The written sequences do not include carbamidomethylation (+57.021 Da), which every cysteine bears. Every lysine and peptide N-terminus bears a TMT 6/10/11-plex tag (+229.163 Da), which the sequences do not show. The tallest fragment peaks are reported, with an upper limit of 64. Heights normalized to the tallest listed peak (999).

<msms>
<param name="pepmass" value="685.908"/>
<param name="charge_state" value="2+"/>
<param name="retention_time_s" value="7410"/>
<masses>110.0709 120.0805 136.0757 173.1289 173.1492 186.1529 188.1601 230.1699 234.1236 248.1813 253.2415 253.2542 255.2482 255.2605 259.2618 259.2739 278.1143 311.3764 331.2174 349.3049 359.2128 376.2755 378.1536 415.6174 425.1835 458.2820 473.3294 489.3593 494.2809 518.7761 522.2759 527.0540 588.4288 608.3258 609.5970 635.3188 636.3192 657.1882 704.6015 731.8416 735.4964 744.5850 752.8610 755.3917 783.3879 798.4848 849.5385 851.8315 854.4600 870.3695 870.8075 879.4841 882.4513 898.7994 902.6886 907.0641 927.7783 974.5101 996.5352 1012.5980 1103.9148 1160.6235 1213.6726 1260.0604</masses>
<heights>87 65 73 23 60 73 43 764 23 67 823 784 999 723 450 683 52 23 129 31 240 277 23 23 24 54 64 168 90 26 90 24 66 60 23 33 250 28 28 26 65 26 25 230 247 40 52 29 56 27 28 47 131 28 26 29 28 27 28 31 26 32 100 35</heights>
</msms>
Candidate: EYNFVLK
Confidence: 99%
Chemical formula: C60[13C]8H105N11[15N]2O16
Calculated monoisotopic mass: 1369.8011 Da
Explained intensity: 35%
Bond coverage: 6 of 6
Residues the ladder does not order: none
Ion assignments: intact tag at 230.1699 | y1 at 376.2755 | b3 at 636.3192 | b4 at 783.3879 | b1 at 359.2128 | a4 at 755.3917 | y2 at 489.3593 | b5 at 882.4513 | a1 at 331.2174 | a2 at 494.2809 | b2 at 522.2759 | Imm-Y at 136.0757 | y3 at 588.4288 | Imm-F at 120.0805 | y4 at 735.4964 | a3 at 608.3258 | a5 at 854.4600 | y5 at 849.5385 | y6 at 1012.5980 | int(YNF) at 425.1835

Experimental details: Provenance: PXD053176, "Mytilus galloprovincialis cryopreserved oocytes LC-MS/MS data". Taxonomy: Mytilus galloprovincialis. Conditions of this sample: material: oocytes; multiplexed conditions: seawater control, DMSO 1.5 M, ethylene glycol 1.5 M, each cryoprotectant with flash freezing or monitored slow freezing; fraction: 5. Digestion was done with trypsin. Acquired on LTQ Orbitrap Elite.